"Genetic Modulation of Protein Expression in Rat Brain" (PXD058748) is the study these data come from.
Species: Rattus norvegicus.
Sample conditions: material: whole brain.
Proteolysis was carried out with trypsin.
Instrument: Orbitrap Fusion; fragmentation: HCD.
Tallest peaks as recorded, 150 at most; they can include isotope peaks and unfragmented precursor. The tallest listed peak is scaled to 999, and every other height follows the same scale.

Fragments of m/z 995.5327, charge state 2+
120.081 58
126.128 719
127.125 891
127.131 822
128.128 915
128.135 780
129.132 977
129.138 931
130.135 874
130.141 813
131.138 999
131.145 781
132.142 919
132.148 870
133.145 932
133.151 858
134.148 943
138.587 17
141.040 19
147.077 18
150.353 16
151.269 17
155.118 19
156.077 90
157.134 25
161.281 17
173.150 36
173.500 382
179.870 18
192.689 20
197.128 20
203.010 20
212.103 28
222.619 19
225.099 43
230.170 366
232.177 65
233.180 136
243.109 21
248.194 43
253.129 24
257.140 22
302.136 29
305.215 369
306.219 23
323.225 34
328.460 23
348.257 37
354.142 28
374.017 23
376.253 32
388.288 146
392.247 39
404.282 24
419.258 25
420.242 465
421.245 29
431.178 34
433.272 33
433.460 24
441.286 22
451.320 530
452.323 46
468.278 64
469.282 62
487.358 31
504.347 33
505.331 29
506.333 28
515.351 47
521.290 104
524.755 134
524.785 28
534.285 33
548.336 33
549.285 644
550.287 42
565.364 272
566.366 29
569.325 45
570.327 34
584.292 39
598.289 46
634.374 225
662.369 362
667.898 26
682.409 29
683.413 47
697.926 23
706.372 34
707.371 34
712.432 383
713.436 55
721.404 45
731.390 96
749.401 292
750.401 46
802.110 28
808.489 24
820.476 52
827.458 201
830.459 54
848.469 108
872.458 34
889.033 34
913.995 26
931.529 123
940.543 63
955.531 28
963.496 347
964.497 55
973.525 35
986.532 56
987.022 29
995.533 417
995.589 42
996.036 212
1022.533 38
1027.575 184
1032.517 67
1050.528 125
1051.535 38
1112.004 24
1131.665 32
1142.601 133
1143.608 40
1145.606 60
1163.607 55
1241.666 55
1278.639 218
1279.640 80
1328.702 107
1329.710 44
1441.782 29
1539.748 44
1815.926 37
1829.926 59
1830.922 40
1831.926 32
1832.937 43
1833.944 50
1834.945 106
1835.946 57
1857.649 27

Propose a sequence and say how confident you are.
[TMTpro]-DEISVDSLDFNK[TMTpro]
How sure: 0.99

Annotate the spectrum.
131.138 reporter ion
129.132 reporter ion
134.148 reporter ion
133.145 reporter ion
129.138 reporter ion
132.142 reporter ion
128.128 reporter ion
127.125 reporter ion
130.135 reporter ion
132.148 reporter ion
133.151 reporter ion
127.131 reporter ion
130.141 reporter ion
131.145 reporter ion
128.135 reporter ion
126.128 reporter ion
549.285 b(2)
451.320 y(1)
420.242 b(1)
995.533 prec^2
712.432 y(3)
305.215 whole tag
662.369 b(3)
963.496 b(6)
749.401 b(4)
565.364 y(2)
634.374 a(3)
1278.639 b(9)
996.036 prec^2 M+1
827.458 y(4)
1027.575 y(6)
1142.601 y(7)
1050.528 b(7)
848.469 b(5)
1328.702 y(9)
521.290 a(2)
731.390 b(4)-H2O
1279.640 b(9) M+1
1032.517 b(7)-H2O
940.543 y(5)
1145.606 b(8)-H2O
120.081 Imm-F
986.532 prec-H2O^2
1163.607 b(8)
964.497 b(6) M+1
713.436 y(3) M+1
1241.666 y(8)
830.459 b(5)-H2O
820.476 a(5)
452.323 y(1) M+1
750.401 b(4) M+1
721.404 y(10)^2
1329.710 y(9) M+1
1539.748 b(11)
550.287 b(2) M+1
1143.608 y(7) M+1
392.247 a(1)
1022.533 a(7)
1051.535 b(7) M+1
431.178 internal DSLD
548.336 y(2)-NH3
421.245 b(1) M+1
1441.782 y(10)
302.136 internal SVD
566.366 y(2) M+1
306.219 whole tag M+1

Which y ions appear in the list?
y1, y2, y3, y4, y5, y6, y7, y8, y9 and y10.

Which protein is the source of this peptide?
Serine/threonine-protein phosphatase 2A 55 kDa regulatory subunit B alpha isoform (Ppp2r2a, P36876), residues 406 to 417 (shared; other genes: 1).